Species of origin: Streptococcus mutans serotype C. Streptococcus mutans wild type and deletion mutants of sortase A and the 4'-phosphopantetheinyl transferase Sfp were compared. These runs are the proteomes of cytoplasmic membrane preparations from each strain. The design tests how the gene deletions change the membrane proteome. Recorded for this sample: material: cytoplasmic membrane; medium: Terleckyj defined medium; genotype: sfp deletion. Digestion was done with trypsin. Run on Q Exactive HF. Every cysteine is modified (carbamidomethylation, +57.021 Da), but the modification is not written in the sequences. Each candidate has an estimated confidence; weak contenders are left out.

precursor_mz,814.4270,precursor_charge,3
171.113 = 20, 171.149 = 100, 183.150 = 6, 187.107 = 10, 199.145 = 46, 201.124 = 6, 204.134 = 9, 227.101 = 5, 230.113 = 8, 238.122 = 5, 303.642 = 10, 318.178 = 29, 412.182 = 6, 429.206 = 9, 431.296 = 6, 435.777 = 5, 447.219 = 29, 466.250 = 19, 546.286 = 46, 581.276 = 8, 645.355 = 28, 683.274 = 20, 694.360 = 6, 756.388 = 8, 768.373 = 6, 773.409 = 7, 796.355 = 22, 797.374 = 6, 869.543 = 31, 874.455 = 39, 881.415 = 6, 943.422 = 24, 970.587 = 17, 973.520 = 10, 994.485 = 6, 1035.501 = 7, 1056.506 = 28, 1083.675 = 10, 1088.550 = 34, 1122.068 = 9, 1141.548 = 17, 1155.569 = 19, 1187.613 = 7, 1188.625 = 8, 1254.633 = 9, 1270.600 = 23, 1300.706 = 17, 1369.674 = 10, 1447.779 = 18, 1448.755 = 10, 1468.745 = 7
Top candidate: VVSGASENHLFLVDVTQVVENGK - 0.99
Modified residues: none; Monoisotopic mass: 2440.2598 Da; Precursor error: -0.3 ppm; Explained intensity: 61%; Bonds covered: 14 of 22; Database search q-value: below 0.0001; From protein: Serine hydroxymethyltransferase (glyA, Q8DU67); Observed mass: 2440.259 Da; Stretches of unproven order: S3-H9, G22-K23
Assigned peaks: y(2) = 204.134 | y(3) = 318.178 | y(4) = 447.219 | y(5) = 546.286 | y(6) = 645.355 | y(7) = 773.409 | y(8) = 874.455 | y(9) = 973.520 | y(10) = 1088.550 | y(11) = 1187.613 | y(12) = 1300.706 | y(13) = 1447.779 | y(21)++ = 1122.068 | b(2) = 199.145 | b(9) = 881.415 | b(10) = 994.485 | b(11) = 1141.548 | b(12) = 1254.633 | b(14) = 1468.745 | y(2)-NH3 = 187.107 | y(4)-H2O = 429.206 | y(7)-NH3 = 756.388 | a(2) = 171.149 | int VT = 201.124 | int TQ = 230.113 | y(11) isotope = 1188.625